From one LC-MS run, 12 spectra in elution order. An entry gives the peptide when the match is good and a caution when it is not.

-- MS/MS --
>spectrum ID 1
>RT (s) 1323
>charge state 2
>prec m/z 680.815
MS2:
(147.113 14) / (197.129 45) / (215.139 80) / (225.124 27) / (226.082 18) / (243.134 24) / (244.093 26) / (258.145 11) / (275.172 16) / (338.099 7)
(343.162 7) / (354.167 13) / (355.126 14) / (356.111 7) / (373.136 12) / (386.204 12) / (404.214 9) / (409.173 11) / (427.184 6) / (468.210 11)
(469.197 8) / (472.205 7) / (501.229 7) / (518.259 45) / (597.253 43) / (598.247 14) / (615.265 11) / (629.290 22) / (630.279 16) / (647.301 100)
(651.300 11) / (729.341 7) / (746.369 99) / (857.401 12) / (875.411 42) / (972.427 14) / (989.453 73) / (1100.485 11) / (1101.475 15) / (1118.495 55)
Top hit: ELENEVENEQK (very strong)
Mods: none
Calculated mass: 1359.6154 Da
Observed mass: 1359.615 Da
Order not shown by the fragments: E1-L2
Peak labels:
m/z 647.301: y5
m/z 746.369: y6
m/z 215.139: a2
m/z 989.453: y8
m/z 1118.495: y9
m/z 518.259: y4
m/z 597.253: b5-H2O
m/z 875.411: y7
m/z 225.124: b2-H2O
m/z 244.093: int. EN
m/z 243.134: b2
m/z 629.290: y5-H2O
m/z 226.082: int. EN-H2O
m/z 275.172: y2
m/z 630.279: y5-NH3
m/z 1101.475: y9-NH3
m/z 355.126: int. ENE-H2O
m/z 972.427: y8-NH3
m/z 147.113: y1
m/z 354.167: b3-H2O
m/z 386.204: y3-H2O
m/z 857.401: y7-H2O
m/z 373.136: int. ENE
m/z 615.265: b5
m/z 258.145: y2-NH3
m/z 1100.485: y9-H2O
m/z 468.210: b4-H2O
m/z 404.214: y3
m/z 469.197: b4-NH3
m/z 501.229: y4-NH3
m/z 729.341: y6-NH3
m/z 472.205: int. ENEV
m/z 343.162: int. NEV

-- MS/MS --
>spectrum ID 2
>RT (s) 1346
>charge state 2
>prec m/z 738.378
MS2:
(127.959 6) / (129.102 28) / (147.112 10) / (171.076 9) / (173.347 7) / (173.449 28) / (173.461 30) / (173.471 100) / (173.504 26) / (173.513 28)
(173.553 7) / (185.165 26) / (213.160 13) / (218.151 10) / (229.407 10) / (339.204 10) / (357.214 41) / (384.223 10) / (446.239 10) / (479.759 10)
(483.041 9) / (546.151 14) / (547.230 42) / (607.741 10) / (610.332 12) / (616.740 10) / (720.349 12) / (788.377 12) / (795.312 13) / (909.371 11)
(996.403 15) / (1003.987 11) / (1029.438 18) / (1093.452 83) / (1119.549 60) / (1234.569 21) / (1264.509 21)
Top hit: KLDPAYQVDQGNK (strong)
Mods: none
Calculated mass: 1474.7416 Da
Observed mass: 1474.741 Da
Order not shown by the fragments: K1-L2, P4-Y6, Q7-D9, Q10-N12
Peak labels:
m/z 1119.549: y10
m/z 357.214: b3
m/z 129.102: y1-H2O
m/z 1234.569: y11
m/z 788.377: y7
m/z 446.239: y4
m/z 147.112: y1
m/z 339.204: b3-H2O

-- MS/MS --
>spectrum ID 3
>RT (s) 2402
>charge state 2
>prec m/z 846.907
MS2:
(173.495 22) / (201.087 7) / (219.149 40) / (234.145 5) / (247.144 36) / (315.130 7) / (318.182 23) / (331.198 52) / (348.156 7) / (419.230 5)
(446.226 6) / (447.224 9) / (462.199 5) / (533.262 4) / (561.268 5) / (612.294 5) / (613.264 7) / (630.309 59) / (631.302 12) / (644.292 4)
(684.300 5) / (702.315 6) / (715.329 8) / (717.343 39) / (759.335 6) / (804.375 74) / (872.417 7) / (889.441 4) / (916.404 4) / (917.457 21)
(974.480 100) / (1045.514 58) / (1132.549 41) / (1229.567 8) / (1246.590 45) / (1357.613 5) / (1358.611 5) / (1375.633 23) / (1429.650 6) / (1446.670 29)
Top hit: VFAENSAGLSSPSDPSK (very strong)
Mods: none
Calculated mass: 1691.8002 Da
Observed mass: 1691.799 Da
Order not shown by the fragments: V1-F2, S16-K17
Peak labels:
m/z 974.480: y10
m/z 804.375: y8
m/z 630.309: y6
m/z 1045.514: y11
m/z 331.198: y3
m/z 1246.590: y13
m/z 1132.549: y12
m/z 219.149: a2
m/z 717.343: y7
m/z 247.144: b2
m/z 1446.670: y15
m/z 1375.633: y14
m/z 318.182: b3
m/z 917.457: y9
m/z 447.224: b4
m/z 715.329: y15-NH3^2
m/z 315.130: int. AEN
m/z 348.156: int. FAE
m/z 201.087: int. AE
m/z 872.417: b9-NH3
m/z 1429.650: y15-NH3
m/z 446.226: y4
m/z 759.335: b8-NH3
m/z 702.315: b7-NH3
m/z 1358.611: y14-NH3
m/z 419.230: a4
m/z 561.268: b5
m/z 462.199: int. FAEN
m/z 234.145: y2
m/z 612.294: y6-H2O
m/z 1357.613: y14-H2O
m/z 889.441: b9
m/z 533.262: y5

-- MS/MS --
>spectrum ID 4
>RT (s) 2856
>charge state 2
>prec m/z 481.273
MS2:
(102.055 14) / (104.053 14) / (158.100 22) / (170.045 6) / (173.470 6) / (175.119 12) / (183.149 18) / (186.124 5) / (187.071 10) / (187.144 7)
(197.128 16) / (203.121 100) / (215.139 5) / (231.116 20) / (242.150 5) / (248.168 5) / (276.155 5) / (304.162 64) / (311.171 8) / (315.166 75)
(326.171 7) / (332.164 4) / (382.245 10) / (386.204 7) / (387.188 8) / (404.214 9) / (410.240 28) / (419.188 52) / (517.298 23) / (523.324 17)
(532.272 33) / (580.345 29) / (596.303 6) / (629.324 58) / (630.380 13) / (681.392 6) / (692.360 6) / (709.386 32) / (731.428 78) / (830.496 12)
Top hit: MVTLLQEK (very strong)
Mods: none
Calculated mass: 960.5314 Da
Observed mass: 960.531 Da
Order not shown by the fragments: E7-K8
Peak labels:
m/z 203.121: a2
m/z 731.428: y6
m/z 517.298: y4
m/z 231.116: b2
m/z 104.053: immonium M
m/z 102.055: immonium E
m/z 630.380: y5
m/z 830.496: y7
m/z 404.214: y3
m/z 387.188: y3-NH3
m/z 386.204: y3-H2O
m/z 276.155: y2
m/z 332.164: b3

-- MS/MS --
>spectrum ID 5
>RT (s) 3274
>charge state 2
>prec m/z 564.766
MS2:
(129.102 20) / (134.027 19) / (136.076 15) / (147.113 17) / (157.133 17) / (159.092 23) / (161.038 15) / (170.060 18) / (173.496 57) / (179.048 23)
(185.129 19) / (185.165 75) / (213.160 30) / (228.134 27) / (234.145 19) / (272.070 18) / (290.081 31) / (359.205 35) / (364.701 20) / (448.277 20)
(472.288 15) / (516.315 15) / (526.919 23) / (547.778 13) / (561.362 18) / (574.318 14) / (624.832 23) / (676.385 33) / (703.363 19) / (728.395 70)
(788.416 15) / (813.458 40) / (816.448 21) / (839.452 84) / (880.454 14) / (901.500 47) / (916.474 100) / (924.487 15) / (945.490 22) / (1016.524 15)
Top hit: C[+58.0055]QYDLTLSK (very strong)
Mods: carboxymethylation on C1
Calculated mass: 1127.5169 Da
Observed mass: 1127.517 Da
Order not shown by the fragments: C1-Q2, T6-L7
Peak labels:
m/z 839.452: y7
m/z 676.385: y6
m/z 290.081: b2
m/z 448.277: y4
m/z 129.102: y1-H2O
m/z 134.027: a1
m/z 234.145: y2
m/z 561.362: y5
m/z 272.070: b2-H2O
m/z 147.113: y1
m/z 136.076: immonium Y
Likely co-fragmented peptide: LAELEDALQK (2+), giving b2 185.129, y5 574.318, y6 703.363, y7 816.448, y8 945.490, y9 1016.524

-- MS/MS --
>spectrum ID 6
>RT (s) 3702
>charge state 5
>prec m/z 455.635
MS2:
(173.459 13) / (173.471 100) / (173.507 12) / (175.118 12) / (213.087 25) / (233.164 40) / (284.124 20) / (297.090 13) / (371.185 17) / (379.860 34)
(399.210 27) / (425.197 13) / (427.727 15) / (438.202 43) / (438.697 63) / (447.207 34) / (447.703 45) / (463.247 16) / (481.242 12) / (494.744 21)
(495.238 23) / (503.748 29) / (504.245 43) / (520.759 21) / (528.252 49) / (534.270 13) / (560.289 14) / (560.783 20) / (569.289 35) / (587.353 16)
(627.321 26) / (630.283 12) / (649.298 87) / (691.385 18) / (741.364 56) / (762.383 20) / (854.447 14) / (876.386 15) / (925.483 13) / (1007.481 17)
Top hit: QPFHHYTLLPDALNVEHSR (very strong)
Mods: none
Calculated mass: 2273.1341 Da
Observed mass: 2273.139 Da
Order not shown by the fragments: Q1-P10, H17-S18
Peak labels:
m/z 741.364: y6
m/z 528.252: y4
m/z 447.703: b7-NH3^2
m/z 504.245: b8-NH3^2
m/z 569.289: prec^4
m/z 447.207: b7-H2O^2
m/z 503.748: b8-H2O^2
m/z 399.210: y3
m/z 627.321: y5
m/z 213.087: int. PD
m/z 520.759: y9^2
m/z 284.124: int. PDA
m/z 560.783: b9-NH3^2
m/z 371.185: y6^2
m/z 1007.481: b8-NH3
m/z 463.247: y8^2
m/z 427.727: y7^2
m/z 854.447: y7
m/z 560.289: b9-H2O^2
m/z 925.483: y8
m/z 630.283: b5-NH3
m/z 175.118: y1

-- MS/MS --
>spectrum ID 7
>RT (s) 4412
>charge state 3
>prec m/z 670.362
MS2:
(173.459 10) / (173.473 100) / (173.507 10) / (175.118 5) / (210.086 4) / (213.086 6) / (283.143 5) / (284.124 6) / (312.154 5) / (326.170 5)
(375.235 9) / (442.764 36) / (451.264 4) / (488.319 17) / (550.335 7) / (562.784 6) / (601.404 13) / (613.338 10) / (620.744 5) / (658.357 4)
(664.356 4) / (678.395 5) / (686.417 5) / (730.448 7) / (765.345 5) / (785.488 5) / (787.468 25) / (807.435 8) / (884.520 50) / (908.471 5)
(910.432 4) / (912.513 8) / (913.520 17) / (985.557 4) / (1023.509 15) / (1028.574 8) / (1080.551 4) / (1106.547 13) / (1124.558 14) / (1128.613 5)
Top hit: ISIHVQETDTPGELLVTR with an M+1 precursor (strong)
Mods: none
Calculated mass: 2007.0637 Da
Observed mass: 2008.064 Da (M+1 peak)
Order not shown by the fragments: I1-H4, T8-D9, V16-T17
Peak labels:
m/z 884.520: y8
m/z 442.764: y8^2
m/z 787.468: y7
m/z 488.319: y4
m/z 1023.509: b9
m/z 1124.558: b10
m/z 601.404: y5
m/z 1106.547: b10-H2O
m/z 375.235: y3
m/z 807.435: b7
m/z 730.448: y6
m/z 550.335: b5
m/z 562.784: b10^2
m/z 284.124: int. PGE
m/z 678.395: b6
m/z 175.118: y1
m/z 451.264: b4
m/z 664.356: prec-NH3^3

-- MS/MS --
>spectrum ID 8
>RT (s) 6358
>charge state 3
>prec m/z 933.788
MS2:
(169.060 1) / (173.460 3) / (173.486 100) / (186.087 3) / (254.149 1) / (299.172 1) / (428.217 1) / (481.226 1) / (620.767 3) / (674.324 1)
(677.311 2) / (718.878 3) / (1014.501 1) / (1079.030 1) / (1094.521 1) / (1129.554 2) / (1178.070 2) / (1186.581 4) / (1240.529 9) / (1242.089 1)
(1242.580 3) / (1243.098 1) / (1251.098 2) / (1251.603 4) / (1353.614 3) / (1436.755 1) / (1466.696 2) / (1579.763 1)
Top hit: ANIENTESFTLLIIPEC[+58.0055]NRYDTGK (strong)
Mods: carboxymethylation on C17
Calculated mass: 2798.3433 Da
Observed mass: 2798.342 Da
Order not shown by the fragments: A1-N2, S8-L12, P15-K24
Peak labels:
m/z 1240.529: y10
m/z 1251.603: y21^2 M+1
m/z 1186.581: y20^2
m/z 620.767: y10^2
m/z 1353.614: y11
m/z 186.087: b2
m/z 1242.580: y21-NH3^2
m/z 1251.098: y21^2
m/z 1466.696: y12
m/z 1129.554: y19^2
m/z 1178.070: y20-NH3^2
m/z 677.311: y11^2
m/z 1014.501: y17^2
m/z 299.172: b3
m/z 1079.030: y18^2
m/z 428.217: b4
m/z 169.060: b2-NH3
m/z 1242.089: y21-H2O^2

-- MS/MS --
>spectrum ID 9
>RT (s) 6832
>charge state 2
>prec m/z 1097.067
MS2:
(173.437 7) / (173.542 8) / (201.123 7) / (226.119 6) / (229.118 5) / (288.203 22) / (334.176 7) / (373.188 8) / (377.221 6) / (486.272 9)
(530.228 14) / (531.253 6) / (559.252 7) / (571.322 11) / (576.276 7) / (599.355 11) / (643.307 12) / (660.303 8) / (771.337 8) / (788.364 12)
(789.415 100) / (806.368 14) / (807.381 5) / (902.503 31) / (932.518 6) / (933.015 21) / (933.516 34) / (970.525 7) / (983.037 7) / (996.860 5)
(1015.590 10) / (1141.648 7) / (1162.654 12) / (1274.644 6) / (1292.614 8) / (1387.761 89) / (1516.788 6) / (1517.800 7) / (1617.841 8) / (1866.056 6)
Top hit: LGYAGNTEPQFIIPSC[+58.0055]IAIK (strong)
Mods: carboxymethylation on C16
Calculated mass: 2192.1187 Da
Observed mass: 2192.119 Da
Order not shown by the fragments: L1-Y3, A4-N6, P9-Q10, P14-K20
Peak labels:
m/z 789.415: y7
m/z 1387.761: y12
m/z 902.503: y8
m/z 806.368: b8
m/z 530.228: int. PSC[+58.0055]IA
m/z 788.364: b8-H2O
m/z 643.307: int. PSC[+58.0055]IAI
m/z 1162.654: y10
m/z 599.355: int. PQFII
m/z 1015.590: y9
m/z 486.272: int. PQFI
m/z 660.303: b7-NH3
m/z 1617.841: y14
m/z 373.188: int. PQF
m/z 334.176: b3
m/z 559.252: b6-NH3
m/z 1517.800: y13 M+1
m/z 576.276: b6
m/z 1516.788: y13
m/z 226.119: int. PQ

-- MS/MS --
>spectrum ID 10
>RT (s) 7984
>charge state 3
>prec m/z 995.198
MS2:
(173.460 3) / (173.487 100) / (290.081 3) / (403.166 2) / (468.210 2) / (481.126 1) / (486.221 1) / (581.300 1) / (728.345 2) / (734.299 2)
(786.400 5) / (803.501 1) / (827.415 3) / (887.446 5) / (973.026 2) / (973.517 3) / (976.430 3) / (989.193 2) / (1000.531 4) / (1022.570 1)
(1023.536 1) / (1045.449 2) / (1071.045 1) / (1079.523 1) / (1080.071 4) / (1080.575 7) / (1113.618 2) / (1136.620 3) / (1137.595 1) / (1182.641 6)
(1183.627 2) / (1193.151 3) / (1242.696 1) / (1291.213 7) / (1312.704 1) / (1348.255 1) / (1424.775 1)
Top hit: QC[+58.0055]LPVLLDVGTNNEELLRDPLYIGLK (strong)
Mods: carboxymethylation on C2
Calculated mass: 2982.5736 Da
Observed mass: 2982.572 Da
Order not shown by the fragments: Q1-C2, G10-D19, P20-K26
Peak labels:
m/z 1291.213: y23^2
m/z 1080.575: y19^2 M+1
m/z 1080.071: y19^2
m/z 1136.620: y20^2
m/z 1193.151: y21^2
m/z 290.081: b2
m/z 403.166: b3
m/z 989.193: prec-H2O^3
m/z 973.026: y17^2
m/z 1242.696: y22^2
m/z 1022.570: y18^2
m/z 1071.045: y19-H2O^2
m/z 803.501: y7

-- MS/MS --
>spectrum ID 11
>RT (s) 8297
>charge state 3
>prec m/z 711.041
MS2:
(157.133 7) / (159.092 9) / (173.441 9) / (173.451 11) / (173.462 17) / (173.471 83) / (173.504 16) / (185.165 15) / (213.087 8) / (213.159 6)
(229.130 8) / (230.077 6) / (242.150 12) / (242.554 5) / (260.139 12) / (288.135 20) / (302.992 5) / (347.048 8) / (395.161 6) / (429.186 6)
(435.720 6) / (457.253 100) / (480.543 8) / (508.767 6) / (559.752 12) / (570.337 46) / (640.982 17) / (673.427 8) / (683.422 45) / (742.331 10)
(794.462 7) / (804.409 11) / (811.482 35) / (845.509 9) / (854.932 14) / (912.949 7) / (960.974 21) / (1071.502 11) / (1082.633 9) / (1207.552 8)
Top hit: TWWNQFSVSALQLLPANR (strong)
Mods: none
Calculated mass: 2130.1011 Da
Observed mass: 2130.101 Da
Order not shown by the fragments: T1-W2, W3-V8, S9-A10, P15-R18
Peak labels:
m/z 457.253: y4
m/z 570.337: y5
m/z 683.422: y6
m/z 811.482: y7
m/z 288.135: b2
m/z 260.139: a2
m/z 242.150: int. LQ
m/z 159.092: immonium W
m/z 1082.633: y10
m/z 1207.552: b10
m/z 229.130: y4^2
m/z 429.186: int. WNQ

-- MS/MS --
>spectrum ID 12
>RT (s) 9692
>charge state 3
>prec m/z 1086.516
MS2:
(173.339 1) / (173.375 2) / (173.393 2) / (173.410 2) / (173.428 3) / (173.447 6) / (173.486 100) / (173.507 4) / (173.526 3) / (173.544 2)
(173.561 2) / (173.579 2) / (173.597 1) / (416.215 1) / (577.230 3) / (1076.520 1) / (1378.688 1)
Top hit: NYDGDVQSDILAQGFGSLGLMTSVLVC[+58.0055]PDGK (weak)
Observed mass: 3256.526 Da
Peak labels:
m/z 577.230: y5
m/z 416.215: y4
m/z 1076.520: y10

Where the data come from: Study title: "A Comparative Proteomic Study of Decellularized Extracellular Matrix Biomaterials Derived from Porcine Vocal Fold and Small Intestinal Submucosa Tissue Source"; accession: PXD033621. This one is from Sus scrofa. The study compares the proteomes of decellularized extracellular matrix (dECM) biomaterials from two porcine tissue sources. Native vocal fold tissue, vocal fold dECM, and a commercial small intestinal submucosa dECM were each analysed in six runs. The sample: material: vocal fold; treatment: native (not decellularized). enzyme=trypsin. Spectra were acquired on Orbitrap Fusion.